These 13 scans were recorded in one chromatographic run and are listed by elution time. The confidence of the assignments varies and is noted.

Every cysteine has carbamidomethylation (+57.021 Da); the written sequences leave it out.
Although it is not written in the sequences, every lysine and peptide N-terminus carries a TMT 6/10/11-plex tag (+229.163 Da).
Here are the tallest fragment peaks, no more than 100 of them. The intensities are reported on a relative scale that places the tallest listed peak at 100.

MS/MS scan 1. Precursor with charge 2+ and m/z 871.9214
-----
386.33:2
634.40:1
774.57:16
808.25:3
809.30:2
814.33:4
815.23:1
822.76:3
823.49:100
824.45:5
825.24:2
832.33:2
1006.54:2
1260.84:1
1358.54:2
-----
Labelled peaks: {"b1": 386.33, "y3": 634.40}
Match: RPSS(+79.97)GGEEEEK 0.50; or RPS(+79.97)SGGEEEEK 0.40
The fragments leave the site open.
Protein: Cell cycle and apoptosis regulator protein 2 (Ccar2, Q8VDP4); Location: 623-633; Taxon: Mus musculus; Neutral mass: 1741.828 Da

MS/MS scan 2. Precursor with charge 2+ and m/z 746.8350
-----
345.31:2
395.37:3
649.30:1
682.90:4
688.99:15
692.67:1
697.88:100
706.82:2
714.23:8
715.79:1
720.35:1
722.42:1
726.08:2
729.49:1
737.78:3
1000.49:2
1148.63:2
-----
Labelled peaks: {"b1": 345.31, "y3": 395.37, "prec-H3PO4++": 697.88, "prec-H2O++": 737.78, "b8-H3PO4": 1000.49}
Match: DGSLNQS(+79.97)SGYR 0.40; or DGSLNQSS(+79.97)GYR 0.40; or DGS(+79.97)LNQSSGYR 0.10; or none of these 0.10
The fragments leave the site open.
Protein: Tyrosine-protein kinase Fyn (Fyn, P39688); Location: 19-29; Taxon: Mus musculus; Neutral mass: 1491.655 Da

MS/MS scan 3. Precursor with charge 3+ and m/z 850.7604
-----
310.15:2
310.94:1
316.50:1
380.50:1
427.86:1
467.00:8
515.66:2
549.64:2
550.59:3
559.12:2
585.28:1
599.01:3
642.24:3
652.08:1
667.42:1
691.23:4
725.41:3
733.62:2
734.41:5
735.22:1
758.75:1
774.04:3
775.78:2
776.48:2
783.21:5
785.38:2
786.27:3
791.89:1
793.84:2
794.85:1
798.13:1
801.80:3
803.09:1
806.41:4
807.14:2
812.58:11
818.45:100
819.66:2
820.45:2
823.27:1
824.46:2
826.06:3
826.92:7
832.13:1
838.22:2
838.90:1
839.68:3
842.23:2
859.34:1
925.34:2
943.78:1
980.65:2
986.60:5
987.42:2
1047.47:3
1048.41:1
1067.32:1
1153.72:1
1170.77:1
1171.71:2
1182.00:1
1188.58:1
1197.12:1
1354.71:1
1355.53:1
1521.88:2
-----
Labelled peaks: {"y6++": 467.00, "y8++": 599.01, "y10++": 691.23, "y12-H2O++": 774.04, "b6": 776.48, "y12++": 783.21, "prec-H3PO4+++": 818.45, "b8": 986.60, "b8 M+1": 987.42}
Match: MGPSSSPIPSPSPS(+79.97)PTDSKR 0.80; or MGPSSSPIPSPS(+79.97)PSPTDSKR 0.05
The fragments leave the site open.
Protein: Protein kinase C gamma type (Prkcg, P63318); Location: 317-336; Taxon: Mus musculus; Neutral mass: 2549.259 Da

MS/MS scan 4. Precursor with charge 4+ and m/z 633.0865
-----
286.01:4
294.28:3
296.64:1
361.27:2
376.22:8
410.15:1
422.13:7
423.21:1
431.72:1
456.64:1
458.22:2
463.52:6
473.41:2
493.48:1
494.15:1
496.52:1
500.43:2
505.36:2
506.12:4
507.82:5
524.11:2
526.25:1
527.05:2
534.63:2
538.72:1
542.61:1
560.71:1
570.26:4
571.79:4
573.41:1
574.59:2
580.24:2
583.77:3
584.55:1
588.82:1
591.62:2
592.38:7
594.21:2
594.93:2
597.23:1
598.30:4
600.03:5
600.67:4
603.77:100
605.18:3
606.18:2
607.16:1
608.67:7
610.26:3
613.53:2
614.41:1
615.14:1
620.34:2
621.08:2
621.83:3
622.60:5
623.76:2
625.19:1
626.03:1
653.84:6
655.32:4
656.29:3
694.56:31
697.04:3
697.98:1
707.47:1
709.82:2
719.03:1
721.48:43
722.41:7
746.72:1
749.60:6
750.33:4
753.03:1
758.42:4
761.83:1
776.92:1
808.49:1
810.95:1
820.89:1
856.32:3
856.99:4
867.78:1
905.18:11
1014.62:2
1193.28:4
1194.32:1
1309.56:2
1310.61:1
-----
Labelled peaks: {"y1": 376.22, "y15+++": 603.77, "y9++": 610.26, "y11++": 694.56, "b4": 721.48, "b4 M+1": 722.41, "y12++": 758.42, "y15++": 905.18}
Match: TYQVPPVQPAS(+79.97)PGSHNALK 0.90; or TYQVPPVQPASPGS(+79.97)HNALK 0.10
The fragments leave the site open.
Calculated monoisotopic mass: 2528.3194 Da; Precursor error: -1.0 ppm; Protein: WD repeat-containing protein 7 (Wdr7, Q920I9); Location: 1445-1463; Taxon: Mus musculus; Neutral mass: 2528.317 Da

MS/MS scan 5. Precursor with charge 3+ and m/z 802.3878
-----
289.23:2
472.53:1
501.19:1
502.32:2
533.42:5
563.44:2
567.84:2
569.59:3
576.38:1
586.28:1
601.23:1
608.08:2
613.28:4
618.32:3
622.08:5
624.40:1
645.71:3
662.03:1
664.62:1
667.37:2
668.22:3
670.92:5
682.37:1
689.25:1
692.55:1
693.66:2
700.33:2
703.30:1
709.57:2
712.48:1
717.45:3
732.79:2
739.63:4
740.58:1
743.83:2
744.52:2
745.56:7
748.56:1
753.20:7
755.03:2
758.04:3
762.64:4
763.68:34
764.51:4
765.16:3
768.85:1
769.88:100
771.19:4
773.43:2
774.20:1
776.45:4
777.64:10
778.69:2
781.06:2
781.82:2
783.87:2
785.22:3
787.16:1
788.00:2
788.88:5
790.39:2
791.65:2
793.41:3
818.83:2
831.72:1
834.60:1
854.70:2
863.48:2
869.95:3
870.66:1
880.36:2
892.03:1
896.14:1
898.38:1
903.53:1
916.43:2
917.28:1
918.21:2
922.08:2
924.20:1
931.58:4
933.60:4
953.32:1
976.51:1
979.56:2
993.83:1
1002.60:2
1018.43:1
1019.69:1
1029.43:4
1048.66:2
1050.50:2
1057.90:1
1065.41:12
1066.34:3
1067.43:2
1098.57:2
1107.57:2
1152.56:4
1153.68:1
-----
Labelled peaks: {"b3-H2O": 613.28, "b10-H3PO4++": 622.08, "y5": 668.22, "y13++": 745.56, "prec-H3PO4+++": 769.88, "b6": 916.43, "b6 M+1": 917.28, "b7-H3PO4": 931.58, "b15++": 933.60, "b7": 1029.43, "y9": 1065.41, "y9 M+1": 1066.34, "y10": 1152.56, "y10 M+1": 1153.68}
Match: SFS(+79.97)LGDLSHSPQTAQHVER 0.60; or S(+79.97)FSLGDLSHSPQTAQHVER 0.40
The fragments leave the site open.
Protein: Coiled-coil domain-containing protein 177 (Ccdc177, Q3UHB8); Location: 301-319; Taxon: Mus musculus; Neutral mass: 2404.142 Da

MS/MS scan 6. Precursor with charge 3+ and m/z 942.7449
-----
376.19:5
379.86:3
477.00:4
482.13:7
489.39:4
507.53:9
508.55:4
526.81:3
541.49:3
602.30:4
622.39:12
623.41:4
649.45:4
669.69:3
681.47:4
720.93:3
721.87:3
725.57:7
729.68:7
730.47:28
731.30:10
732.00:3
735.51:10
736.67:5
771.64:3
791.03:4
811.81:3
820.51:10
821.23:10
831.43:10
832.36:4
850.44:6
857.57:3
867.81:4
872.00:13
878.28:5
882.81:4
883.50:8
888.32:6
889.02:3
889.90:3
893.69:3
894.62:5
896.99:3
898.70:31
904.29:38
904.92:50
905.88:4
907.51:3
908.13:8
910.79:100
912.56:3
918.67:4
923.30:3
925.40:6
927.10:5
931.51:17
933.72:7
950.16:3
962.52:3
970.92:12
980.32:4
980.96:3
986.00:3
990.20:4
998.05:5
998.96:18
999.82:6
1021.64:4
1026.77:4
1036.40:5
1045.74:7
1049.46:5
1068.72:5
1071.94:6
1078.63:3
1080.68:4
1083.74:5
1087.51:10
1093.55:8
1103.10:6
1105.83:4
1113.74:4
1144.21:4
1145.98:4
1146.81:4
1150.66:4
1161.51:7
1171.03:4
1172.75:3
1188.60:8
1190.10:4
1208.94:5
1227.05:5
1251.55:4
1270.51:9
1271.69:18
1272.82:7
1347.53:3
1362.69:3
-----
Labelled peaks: {"y2-H2O": 489.39, "y2": 507.53, "y2 M+1": 508.55, "b3": 602.30, "y3": 622.39, "y3 M+1": 623.41, "b4": 730.47, "b4 M+1": 731.30, "y4": 735.51, "y4 M+1": 736.67, "y11++": 820.51, "b5": 831.43, "b5 M+1": 832.36, "y5": 850.44}
Match: EENQTGPTTT(+79.97)PS(+79.97)DTQDLDMK 0.35; or EENQTGPTTT(+79.97)PSDT(+79.97)QDLDMK 0.25; or EENQTGPTT(+79.97)TPS(+79.97)DTQDLDMK 0.10; or EENQTGPTT(+79.97)TPSDT(+79.97)QDLDMK 0.05; or none of these 0.25
The fragments leave the site open.
Neutral mass: 2825.213 Da

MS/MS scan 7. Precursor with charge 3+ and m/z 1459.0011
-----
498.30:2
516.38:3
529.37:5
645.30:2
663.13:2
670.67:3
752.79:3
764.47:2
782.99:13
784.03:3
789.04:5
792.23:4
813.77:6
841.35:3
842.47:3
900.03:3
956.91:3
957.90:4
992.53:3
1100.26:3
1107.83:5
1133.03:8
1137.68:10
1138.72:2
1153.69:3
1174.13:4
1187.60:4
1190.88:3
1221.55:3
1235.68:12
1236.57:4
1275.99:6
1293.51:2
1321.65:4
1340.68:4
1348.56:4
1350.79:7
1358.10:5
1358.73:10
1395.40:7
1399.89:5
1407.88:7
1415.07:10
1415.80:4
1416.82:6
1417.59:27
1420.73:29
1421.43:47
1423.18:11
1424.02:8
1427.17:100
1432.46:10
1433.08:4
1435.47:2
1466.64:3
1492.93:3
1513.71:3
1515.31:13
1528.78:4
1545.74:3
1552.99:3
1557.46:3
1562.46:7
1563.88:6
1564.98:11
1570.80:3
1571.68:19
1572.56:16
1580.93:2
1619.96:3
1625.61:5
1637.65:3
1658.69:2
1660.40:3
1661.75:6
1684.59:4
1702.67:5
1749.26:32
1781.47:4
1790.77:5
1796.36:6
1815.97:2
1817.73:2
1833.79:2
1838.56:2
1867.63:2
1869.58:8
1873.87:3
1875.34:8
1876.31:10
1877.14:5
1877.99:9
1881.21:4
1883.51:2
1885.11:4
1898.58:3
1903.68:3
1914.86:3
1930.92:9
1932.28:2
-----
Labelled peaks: {"b3": 516.38, "y4": 529.37, "y8-NH3": 992.53, "y10-H3PO4": 1137.68, "y10": 1235.68, "y10 M+1": 1236.57, "b12": 1350.79, "y27-H3PO4++": 1492.93, "y14-H3PO4": 1563.88, "y13": 1564.98, "y14": 1661.75, "y16-H3PO4": 1815.97, "y33++": 1838.56, "b34-H3PO4++": 1875.34}
Match: ASQPSPPAQEAGYSTLAQSYTPDHPSELPEEPSS(+79.97)PQER 0.70; or ASQPSPPAQEAGYSTLAQSYTPDHPSELPEEPS(+79.97)SPQER 0.20
The fragments leave the site open.
Protein: Microtubule-associated protein 2 (Map2, P20357); Location: 622-659; Taxon: Mus musculus; Neutral mass: 4373.981 Da

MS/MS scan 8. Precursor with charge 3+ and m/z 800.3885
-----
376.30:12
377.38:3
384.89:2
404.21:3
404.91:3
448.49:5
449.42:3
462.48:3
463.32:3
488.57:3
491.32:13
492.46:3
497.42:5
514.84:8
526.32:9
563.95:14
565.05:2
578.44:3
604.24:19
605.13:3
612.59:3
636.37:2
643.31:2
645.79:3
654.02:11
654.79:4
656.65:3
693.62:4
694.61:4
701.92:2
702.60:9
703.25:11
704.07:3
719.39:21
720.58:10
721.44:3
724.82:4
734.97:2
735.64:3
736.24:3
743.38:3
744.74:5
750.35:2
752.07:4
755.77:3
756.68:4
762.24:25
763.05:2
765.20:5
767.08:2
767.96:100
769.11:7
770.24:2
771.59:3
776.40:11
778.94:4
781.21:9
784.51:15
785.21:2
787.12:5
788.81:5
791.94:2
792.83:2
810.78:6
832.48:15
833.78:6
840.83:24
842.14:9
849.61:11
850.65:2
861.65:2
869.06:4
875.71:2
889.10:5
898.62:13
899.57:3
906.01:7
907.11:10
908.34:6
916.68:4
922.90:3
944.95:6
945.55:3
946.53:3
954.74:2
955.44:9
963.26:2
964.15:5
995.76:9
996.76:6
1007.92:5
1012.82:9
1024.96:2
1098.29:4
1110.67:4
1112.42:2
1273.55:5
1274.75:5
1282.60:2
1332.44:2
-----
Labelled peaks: {"y1": 376.30, "y1 M+1": 377.38, "y2": 491.32, "y2 M+1": 492.46, "b9-H3PO4++": 514.84, "b3-H3PO4": 526.32, "b9++": 563.95, "y3": 604.24, "y3 M+1": 605.13, "b11-H3PO4++": 654.02, "b11++": 703.25, "y4": 719.39, "y4 M+1": 720.58, "b5-H2O": 750.35, "prec-H3PO4+++": 767.96, "b12++": 784.51, "b13-H3PO4++": 791.94, "y5": 832.48, "b13++": 840.83, "b14-H3PO4++": 849.61, "b14++": 898.62, "b15-H3PO4++": 906.01, "y15-H3PO4++": 922.90, "b16++": 1012.82, "y8": 1273.55, "y8 M+1": 1274.75}
Match: RAS(+79.97)GSGVSDYDYLDLDK 0.35; or RASGSGVS(+79.97)DYDYLDLDK 0.30; or RASGS(+79.97)GVSDYDYLDLDK 0.30
The fragments leave the site open.
Protein: E3 ubiquitin-protein ligase TRIM9 (Trim9, Q8C7M3); Location: 51-67; Taxon: Mus musculus; Neutral mass: 2398.144 Da

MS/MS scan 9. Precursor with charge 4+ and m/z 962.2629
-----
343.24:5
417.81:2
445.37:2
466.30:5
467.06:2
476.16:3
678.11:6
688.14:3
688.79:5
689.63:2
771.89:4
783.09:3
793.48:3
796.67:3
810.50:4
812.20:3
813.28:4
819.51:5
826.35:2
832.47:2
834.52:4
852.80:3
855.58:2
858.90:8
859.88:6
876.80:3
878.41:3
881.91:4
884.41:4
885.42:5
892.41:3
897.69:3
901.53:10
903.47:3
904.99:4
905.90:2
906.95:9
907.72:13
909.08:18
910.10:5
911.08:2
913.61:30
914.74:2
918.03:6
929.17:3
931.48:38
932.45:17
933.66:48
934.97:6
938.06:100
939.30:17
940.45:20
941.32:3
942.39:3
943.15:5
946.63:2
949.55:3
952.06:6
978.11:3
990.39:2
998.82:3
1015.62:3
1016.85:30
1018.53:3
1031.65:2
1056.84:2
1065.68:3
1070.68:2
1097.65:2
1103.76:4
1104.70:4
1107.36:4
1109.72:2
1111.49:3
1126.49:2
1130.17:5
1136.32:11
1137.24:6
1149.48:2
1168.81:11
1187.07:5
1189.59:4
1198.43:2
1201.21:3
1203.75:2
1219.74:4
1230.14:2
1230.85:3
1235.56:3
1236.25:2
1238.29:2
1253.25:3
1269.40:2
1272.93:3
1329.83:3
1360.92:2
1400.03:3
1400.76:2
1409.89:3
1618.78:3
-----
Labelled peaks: {"b1": 343.24, "y8": 834.52, "y9-H2O": 913.61, "y9-H2O M+1": 914.74, "y9": 931.48, "y9 M+1": 932.45, "prec-H3PO4++++": 938.06, "b16-H3PO4++": 1016.85, "y30+++ or y31-H3PO4+++": 1136.32, "y31+++": 1168.81, "y22++": 1235.56}
Match: LPPGKPGVGDVSRPFS(+79.97)PPIHSSS(+79.97)PPPIAPLAR 0.40; or LPPGKPGVGDVSRPFS(+79.97)PPIHS(+79.97)SSPPPIAPLAR 0.35; or LPPGKPGVGDVSRPFS(+79.97)PPIHSS(+79.97)SPPPIAPLAR 0.25
The fragments leave the site open.
Protein: SH3-containing GRB2-like protein 3-interacting protein 1 (Sgip1, Q8VD37); Location: 469-500; Taxon: Mus musculus; Neutral mass: 3845.022 Da

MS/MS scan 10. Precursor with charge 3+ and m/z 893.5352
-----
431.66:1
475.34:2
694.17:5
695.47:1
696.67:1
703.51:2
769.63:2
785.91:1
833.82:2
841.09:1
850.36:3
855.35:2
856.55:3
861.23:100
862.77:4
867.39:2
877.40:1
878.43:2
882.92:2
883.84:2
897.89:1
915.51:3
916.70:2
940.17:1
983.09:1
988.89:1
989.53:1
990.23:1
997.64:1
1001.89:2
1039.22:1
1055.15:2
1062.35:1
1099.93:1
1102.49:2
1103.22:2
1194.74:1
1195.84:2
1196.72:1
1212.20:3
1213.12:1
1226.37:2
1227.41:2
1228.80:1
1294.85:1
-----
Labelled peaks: {"y2": 475.34, "y4": 703.51, "b3-H3PO4": 769.63, "prec-H3PO4+++": 861.23, "b3": 867.39, "y6": 915.51, "y6 M+1": 916.70}
Match: KLS(+79.97)LPTDLKPDLDVK 0.90; or KLSLPT(+79.97)DLKPDLDVK 0.05
The fragments leave the site open.
Calculated monoisotopic mass: 2677.5842 Da; Precursor error: -0.2 ppm; Protein: Syntaxin-binding protein 5 (Stxbp5, Q8K400); Location: 758-772; Taxon: Mus musculus; Neutral mass: 2677.584 Da

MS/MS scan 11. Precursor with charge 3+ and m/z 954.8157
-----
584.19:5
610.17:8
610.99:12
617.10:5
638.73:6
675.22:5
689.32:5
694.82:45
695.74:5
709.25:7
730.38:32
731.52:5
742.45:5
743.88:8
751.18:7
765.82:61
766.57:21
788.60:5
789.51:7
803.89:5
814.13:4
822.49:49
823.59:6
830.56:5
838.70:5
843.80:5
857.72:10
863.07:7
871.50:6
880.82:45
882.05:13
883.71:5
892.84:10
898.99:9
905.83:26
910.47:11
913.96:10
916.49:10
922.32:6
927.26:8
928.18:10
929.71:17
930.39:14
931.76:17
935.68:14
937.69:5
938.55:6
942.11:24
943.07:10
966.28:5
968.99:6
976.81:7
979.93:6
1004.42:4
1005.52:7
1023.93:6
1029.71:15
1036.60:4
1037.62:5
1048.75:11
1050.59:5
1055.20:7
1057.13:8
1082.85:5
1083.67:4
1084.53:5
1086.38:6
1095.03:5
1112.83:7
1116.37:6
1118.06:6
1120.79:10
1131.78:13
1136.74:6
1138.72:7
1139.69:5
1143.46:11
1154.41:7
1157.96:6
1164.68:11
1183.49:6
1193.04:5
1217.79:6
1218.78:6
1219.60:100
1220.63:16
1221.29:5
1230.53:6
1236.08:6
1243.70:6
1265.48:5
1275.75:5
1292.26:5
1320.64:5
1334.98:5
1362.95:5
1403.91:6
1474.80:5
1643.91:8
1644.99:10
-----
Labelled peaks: {"b11++": 694.82, "b12++": 730.38, "b13++": 765.82, "b14++": 822.49, "b6": 830.56, "y18-H3PO4++": 910.47, "y9-H3PO4": 937.69, "y8": 938.55, "b9-H2O": 1143.46, "y11": 1219.60, "y11 M+1": 1220.63, "y14": 1474.80, "b14": 1643.91}
Match: EPTSVSDSENIAAIPSPVTS(+79.97)PVLSR 0.45; or EPTSVSDSENIAAIPS(+79.97)PVTSPVLSR 0.35; or EPTSVSDSENIAAIPSPVT(+79.97)SPVLSR 0.05; or none of these 0.15
The fragments leave the site open.
Protein: Phospholipase DDHD1 (Ddhd1, Q80YA3); Location: 355-379; Taxon: Mus musculus; Neutral mass: 2861.425 Da

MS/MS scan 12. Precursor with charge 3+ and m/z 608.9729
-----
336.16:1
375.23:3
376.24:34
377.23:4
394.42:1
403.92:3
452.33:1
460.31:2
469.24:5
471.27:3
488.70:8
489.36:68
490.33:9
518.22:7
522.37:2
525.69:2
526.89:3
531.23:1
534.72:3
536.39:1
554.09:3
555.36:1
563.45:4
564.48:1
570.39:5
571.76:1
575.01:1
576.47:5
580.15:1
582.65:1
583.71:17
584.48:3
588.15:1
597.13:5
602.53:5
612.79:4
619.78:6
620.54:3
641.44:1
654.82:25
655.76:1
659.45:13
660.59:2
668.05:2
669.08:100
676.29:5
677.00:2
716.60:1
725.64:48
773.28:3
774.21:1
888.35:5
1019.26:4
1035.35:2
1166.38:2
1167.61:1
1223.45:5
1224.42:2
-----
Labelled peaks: {"y1": 376.24, "y1 M+1": 377.23, "y2-H2O": 471.27, "y2": 489.36, "y2 M+1": 490.33, "y7++": 526.89, "b8-H3PO4++": 534.72, "b9-H3PO4++": 563.45, "b8++": 583.71, "y3": 602.53, "b10-H3PO4++": 619.78, "y4": 659.45, "y4 M+1": 660.59, "b10++": 669.08, "b11-H3PO4++": 676.29, "b11++": 725.64, "b5": 773.28, "b5 M+1": 774.21, "b6": 888.35, "b7": 1035.35, "b8": 1166.38, "b9": 1223.45, "b9 M+1": 1224.42}
Match: AS(+79.97)SFADM(+15.99)MGILK 0.40; or ASS(+79.97)FADM(+15.99)MGILK 0.40; or AS(+79.97)SFADMM(+15.99)GILK 0.15
The fragments leave the site open.
Protein: Mitochondrial fission regulator 1-like (Mtfr1l, Q9CWE0); Location: 233-244; Taxon: Mus musculus; Neutral mass: 1823.897 Da

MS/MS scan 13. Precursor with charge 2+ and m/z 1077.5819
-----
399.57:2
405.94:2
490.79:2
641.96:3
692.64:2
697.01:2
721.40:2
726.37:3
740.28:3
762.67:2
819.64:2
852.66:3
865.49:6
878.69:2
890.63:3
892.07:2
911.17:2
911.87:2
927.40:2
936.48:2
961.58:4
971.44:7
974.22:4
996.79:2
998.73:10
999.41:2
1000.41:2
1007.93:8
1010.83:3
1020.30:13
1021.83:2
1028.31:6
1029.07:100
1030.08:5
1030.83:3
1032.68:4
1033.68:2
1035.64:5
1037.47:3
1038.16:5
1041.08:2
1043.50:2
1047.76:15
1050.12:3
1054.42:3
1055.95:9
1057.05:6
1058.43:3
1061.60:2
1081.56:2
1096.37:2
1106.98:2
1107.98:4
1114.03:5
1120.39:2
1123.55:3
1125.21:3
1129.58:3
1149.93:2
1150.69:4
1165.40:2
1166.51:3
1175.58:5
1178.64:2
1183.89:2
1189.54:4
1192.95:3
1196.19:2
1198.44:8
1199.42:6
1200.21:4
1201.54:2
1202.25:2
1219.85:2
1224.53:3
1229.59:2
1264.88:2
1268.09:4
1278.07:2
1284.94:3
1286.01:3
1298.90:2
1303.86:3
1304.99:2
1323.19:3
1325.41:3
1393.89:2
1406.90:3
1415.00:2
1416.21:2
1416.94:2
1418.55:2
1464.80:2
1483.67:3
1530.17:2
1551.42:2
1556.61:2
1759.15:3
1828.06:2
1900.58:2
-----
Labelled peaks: {"b4-H2O": 721.40, "y6": 890.63, "y7": 961.58, "prec-H3PO4++": 1029.07, "y8": 1032.68, "b10-H3PO4": 1166.51, "b9-H2O": 1175.58, "b12": 1464.80}
Match: S(+79.97)TQLLQAAAAEASLNK 0.60; or ST(+79.97)QLLQAAAAEASLNK 0.25
The fragments leave the site open.
Protein: AP2-associated protein kinase 1 (Aak1, Q3UHJ0); Location: 650-665; Taxon: Mus musculus; Neutral mass: 2153.149 Da

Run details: Sample species: Mus musculus. The study asks how striatal RasGRP1 contributes to L-DOPA-induced dyskinesia in a 6-hydroxydopamine lesioned mouse model of Parkinson disease. Striatum from wild type and RasGRP1 knockout mice treated with L-DOPA was analysed by TMT-labelled phosphoproteomics, with both genotypes multiplexed in each plex. Conditions of this sample: material: striatum; treatment: L-DOPA; extract: phosphopeptide enrichment (Fe-NTA). Enzyme used for proteolysis: trypsin. Acquisition details: instrument Orbitrap Fusion, fragmentation CID. Fragment masses are of low resolution, good to about 0.5 m/z.